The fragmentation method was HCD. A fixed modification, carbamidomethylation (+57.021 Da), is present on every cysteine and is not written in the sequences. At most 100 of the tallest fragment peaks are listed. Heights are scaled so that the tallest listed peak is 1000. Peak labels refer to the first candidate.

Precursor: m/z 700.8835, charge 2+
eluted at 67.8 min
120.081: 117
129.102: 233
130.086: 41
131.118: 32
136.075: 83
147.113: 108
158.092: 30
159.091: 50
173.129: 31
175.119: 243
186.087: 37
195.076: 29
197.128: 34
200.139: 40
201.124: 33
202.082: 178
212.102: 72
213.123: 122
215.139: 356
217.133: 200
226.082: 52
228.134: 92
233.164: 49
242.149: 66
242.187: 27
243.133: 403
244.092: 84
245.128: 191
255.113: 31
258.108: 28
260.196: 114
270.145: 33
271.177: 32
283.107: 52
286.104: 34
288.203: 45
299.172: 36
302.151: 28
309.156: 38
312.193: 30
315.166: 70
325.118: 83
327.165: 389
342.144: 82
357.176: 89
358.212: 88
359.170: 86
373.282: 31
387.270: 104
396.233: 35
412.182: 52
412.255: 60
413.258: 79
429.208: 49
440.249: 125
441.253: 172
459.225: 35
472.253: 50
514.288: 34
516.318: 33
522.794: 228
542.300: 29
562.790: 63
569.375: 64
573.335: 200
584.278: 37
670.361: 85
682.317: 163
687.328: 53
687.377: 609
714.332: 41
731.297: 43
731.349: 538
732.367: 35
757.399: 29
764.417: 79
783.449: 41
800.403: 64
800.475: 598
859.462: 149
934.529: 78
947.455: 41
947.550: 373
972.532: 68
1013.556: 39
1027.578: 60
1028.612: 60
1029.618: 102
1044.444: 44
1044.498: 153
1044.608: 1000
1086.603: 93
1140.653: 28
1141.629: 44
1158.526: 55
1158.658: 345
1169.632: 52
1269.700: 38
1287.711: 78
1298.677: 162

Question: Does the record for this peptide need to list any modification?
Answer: The answer is no.

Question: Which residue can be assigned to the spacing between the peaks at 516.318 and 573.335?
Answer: Gap: 57.017 | Match: glycine (G) | Residue mass: 57.021

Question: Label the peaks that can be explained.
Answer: 175.119: y1 +R, 288.203: y2 +I, 387.270: y3 +V, 516.318: y4 +E, 573.335: y5 +G, 687.377: y6 +N, 522.794: y9^2+ +PFL, 243.133: b2 +IE, 357.176: b3 +N, 158.092: y1-17, 271.177: y2-17, 215.139: a2, 358.212: int. PFL, 359.170: int. NPF, 472.253: int. NPFL, 120.081: imm F

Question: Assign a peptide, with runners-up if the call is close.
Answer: IENPFLNGEVIR
Estimated confidence: 99%
Could also be: none found

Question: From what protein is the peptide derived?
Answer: 3-hydroxyacyl-CoA dehydrogenase type-2 (HSD17B10, Q99714), residues 241 to 252.

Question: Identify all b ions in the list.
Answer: b2 and b3.